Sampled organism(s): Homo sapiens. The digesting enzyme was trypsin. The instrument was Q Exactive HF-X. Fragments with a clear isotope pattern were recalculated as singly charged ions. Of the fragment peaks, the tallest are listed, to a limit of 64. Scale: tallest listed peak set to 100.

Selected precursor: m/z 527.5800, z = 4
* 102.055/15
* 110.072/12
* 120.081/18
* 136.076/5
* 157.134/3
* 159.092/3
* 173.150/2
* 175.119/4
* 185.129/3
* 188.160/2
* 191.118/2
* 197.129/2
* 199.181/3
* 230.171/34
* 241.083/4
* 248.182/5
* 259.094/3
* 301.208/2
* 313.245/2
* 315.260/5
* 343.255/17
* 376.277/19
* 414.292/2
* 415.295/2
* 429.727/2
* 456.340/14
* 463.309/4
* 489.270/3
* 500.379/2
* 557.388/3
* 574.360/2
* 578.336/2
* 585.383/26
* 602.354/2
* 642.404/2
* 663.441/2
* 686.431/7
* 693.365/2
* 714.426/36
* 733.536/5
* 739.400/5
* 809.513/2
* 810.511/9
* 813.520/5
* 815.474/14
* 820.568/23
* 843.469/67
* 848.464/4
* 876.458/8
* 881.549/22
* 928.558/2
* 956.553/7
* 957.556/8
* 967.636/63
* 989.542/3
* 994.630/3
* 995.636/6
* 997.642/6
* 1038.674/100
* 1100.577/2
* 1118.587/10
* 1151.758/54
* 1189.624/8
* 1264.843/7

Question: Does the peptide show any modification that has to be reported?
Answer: Yes. What should be reported: a TMT 6/10/11-plex tag on the N-terminus, a TMT 6/10/11-plex tag on K11 and a TMT 6/10/11-plex tag on K12.

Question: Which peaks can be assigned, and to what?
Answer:
* 376.277 = y1+
* 733.536 = y2+
* 820.568 = y3+
* 967.636 = y4+
* 1038.674 = y5+
* 1151.758 = y6+
* 1264.843 = y7+
* 343.255 = b1+
* 456.340 = b2+
* 585.383 = b3+
* 714.426 = b4+
* 843.469 = b5+
* 956.553 = b6+
* 315.260 = a1+
* 557.388 = a3+
* 686.431 = a4+
* 815.474 = a5+
* 928.558 = a6+
* 157.134 = int IA-CO
* 185.129 = int IA
* 241.083 = int EE-H2O
* 259.094 = int EE
* 102.055 = imm(E)
* 120.081 = imm(F)
* 230.171 = intact tag

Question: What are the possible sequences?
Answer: (tmt)-LLEEEIIAFSK(tmt)K(tmt) (0.99)

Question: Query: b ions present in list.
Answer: b1, b2, b3, b4, b5 and b6.

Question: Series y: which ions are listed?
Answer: y1, y2, y3, y4, y5, y6 and y7.

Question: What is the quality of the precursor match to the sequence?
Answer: That is an error of 0.0 ppm, since the calculated m/z is 527.5800.